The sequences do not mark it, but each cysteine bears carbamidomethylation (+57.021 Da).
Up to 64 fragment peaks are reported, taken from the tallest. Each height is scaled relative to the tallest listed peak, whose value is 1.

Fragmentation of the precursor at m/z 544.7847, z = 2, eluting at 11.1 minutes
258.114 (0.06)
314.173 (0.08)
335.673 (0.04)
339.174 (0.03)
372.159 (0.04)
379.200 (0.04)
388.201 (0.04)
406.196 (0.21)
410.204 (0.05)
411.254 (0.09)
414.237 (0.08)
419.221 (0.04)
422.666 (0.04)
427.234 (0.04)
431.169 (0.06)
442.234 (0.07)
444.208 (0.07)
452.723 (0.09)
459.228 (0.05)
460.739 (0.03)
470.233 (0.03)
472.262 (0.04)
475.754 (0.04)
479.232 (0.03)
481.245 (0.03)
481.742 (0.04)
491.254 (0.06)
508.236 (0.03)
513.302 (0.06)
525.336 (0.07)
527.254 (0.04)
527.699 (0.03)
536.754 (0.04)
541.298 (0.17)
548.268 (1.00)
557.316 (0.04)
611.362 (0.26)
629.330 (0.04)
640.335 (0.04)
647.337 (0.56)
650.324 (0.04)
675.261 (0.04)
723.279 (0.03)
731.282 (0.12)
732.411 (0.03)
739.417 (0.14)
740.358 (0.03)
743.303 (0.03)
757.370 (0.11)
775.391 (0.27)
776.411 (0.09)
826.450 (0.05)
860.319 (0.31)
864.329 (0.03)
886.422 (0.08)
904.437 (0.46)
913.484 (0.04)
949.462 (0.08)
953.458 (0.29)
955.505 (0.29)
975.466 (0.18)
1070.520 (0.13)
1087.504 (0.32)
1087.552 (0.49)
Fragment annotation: {"314.173": "b3", "379.200": "y8-H2O++", "388.201": "y8++", "406.196": "y4", "414.237": "a4", "442.234": "b4", "444.208": "y9-NH3++", "452.723": "y9++", "479.232": "y10-H2O++", "513.302": "a5", "541.298": "b5", "548.268": "y6", "629.330": "y7-H2O", "647.337": "y7", "775.391": "y8", "886.422": "y9-H2O", "904.437": "y9", "975.466": "y10"}
Call: LAEQVAAGDSK
Est. probability: 0.99
Mods: none
Mass error: +3.6 ppm
Explained intensity: 46%
Bond coverage: 6 of 10
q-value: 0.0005
Protein: TIR domain-containing protein (CHLRE_06g278186v5, A0A2K3DP27)
Measured neutral mass: 1087.555 Da
Order not shown by the fragments: G8-K11

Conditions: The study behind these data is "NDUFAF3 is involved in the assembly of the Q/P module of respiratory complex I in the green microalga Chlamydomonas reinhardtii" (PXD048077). The specimen is from Chlamydomonas reinhardtii. Recorded for this sample: material: purified mitochondria; extract: immunoprecipitation eluate. The enzyme used for digestion was trypsin. Analysis was carried out on Q Exactive.